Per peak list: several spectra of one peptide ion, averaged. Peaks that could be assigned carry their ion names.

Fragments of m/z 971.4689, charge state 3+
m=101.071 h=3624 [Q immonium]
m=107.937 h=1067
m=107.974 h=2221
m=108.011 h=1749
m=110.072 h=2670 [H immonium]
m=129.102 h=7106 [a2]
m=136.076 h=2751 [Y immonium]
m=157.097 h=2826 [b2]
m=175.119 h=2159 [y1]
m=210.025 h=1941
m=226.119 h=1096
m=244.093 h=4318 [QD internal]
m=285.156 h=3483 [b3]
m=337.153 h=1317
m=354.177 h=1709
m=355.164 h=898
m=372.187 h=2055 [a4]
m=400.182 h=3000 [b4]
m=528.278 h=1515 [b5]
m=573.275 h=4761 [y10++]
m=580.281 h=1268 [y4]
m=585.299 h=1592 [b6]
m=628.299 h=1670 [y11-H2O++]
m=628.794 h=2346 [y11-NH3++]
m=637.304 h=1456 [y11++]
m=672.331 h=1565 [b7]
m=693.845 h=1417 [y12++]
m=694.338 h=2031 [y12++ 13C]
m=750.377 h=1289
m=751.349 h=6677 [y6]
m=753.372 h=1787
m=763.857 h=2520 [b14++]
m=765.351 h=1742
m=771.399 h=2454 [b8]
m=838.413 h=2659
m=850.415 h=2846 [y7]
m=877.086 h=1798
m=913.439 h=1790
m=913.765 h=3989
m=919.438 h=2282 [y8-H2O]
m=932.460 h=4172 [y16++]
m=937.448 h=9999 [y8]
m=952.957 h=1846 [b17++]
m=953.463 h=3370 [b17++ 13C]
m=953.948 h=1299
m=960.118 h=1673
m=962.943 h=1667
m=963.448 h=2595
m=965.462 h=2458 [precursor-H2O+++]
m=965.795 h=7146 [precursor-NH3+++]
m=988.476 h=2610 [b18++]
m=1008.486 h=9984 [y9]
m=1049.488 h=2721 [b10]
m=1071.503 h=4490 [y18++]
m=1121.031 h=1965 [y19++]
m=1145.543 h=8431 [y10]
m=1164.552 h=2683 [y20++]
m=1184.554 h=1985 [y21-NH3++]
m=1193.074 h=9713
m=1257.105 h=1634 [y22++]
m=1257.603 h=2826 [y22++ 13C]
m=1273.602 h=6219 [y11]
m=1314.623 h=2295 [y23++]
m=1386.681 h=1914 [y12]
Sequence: GVQDKGSVYDYSNLIQHASVGNNQYR
Assignment confidence: high, 99%
Modified residues: none | Calculated monoisotopic mass: 2911.3849 Da

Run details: The sample originates from Escherichia coli. Spectra were acquired by HCD fragmentation.